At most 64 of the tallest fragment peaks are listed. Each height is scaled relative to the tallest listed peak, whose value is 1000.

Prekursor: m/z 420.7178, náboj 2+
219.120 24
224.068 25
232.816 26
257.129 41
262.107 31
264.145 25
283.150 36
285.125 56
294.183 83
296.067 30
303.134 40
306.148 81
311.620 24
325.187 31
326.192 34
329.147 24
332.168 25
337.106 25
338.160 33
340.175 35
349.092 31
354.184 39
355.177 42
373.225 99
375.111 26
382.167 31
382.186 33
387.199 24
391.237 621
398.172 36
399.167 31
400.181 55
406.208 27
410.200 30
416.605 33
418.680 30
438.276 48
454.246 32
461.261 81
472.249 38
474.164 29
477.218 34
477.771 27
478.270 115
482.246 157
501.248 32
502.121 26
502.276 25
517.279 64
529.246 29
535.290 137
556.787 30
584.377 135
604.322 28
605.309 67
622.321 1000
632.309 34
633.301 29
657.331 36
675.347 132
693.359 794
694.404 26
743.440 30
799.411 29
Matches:
1. FASGSPFK	99%
Elemental formula: C40H57N9O11 | Calculated monoisotopic mass: 839.4178 Da | Precursor error: +3.9 ppm | Share of listed intensity explained: 62% | Protein: NADP-dependent malic enzyme, mitochondrial (ME3, Q16798) | Location: 465-472 | Species: Homo sapiens | Measured neutral mass: 839.421 Da | Order not shown by the fragments: F7-K8
Peak assignments: y2 = 294.183; int. ASGS = 303.134; b3 = 306.148; int. SGSP = 329.147; y3-18 = 373.225; y3 = 391.237; y4 = 478.270; y5-18 = 517.279; b6-18 = 529.246; y5 = 535.290; y6 = 622.321; y7-18 = 675.347; y7 = 693.359

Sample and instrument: Sample origin: Homo sapiens. Experimental condition: material: cerebral cortex; clinical group: Alzheimer disease; extract: sarkosyl-insoluble fraction. Protease used: trypsin. MS/MS acquired on timsTOF Pro.